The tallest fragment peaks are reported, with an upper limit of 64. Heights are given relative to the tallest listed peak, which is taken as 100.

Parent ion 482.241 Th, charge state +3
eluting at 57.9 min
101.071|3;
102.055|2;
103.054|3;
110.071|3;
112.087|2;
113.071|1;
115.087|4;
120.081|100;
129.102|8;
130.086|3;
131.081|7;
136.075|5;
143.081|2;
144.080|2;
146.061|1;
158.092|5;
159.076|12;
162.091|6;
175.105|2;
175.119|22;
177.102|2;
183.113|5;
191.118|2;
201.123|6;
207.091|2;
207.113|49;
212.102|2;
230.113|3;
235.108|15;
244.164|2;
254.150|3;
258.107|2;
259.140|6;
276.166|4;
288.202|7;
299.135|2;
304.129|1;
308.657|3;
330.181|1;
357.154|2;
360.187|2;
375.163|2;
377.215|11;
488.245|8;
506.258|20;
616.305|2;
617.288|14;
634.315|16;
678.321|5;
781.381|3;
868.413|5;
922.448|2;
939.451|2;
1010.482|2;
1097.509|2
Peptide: SFISAASFQETTR - 99%
Modifications: none | Formula: C63H97N17O22 | Matched intensity: 84% | Bond coverage: 11 of 12 | Precursor neutral mass: 1443.701 Da | Order not fixed by the main ion series: S1-F2
Assignments:
101.071 → imm Q
102.055 → imm E
112.087 → imm R-NH3
115.087 → int AA-CO
120.081 → imm F
131.081 → int SA-CO
143.081 → int AA
158.092 → y1-NH3
159.076 → int SA
175.119 → y1
183.113 → int IS-H2O
201.123 → int IS
207.113 → a2
212.102 → int SAA-H2O
230.113 → int SAA
235.108 → b2
258.107 → int QE
259.140 → y2-NH3
276.166 → y2
308.657 → y5-H2O(2+)
330.181 → b3-H2O
360.187 → y3-NH3
377.215 → y3
488.245 → b5-H2O
506.258 → b5
616.305 → y5-H2O
617.288 → y5-NH3
634.315 → y5
781.381 → y6
868.413 → y7
939.451 → b9
1010.482 → y9
1097.509 → y10

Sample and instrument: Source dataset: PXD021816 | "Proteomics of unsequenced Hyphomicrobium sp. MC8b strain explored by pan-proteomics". Biological source: Hyphomicrobium sp. MC8b. Recorded for this sample: strain: MC8b; material: cells; medium: mineral minimal medium; time: exponential phase; genome: PRJEB40967. The peptides come from proteins digested with trypsin. Which instrument? Q Exactive HF.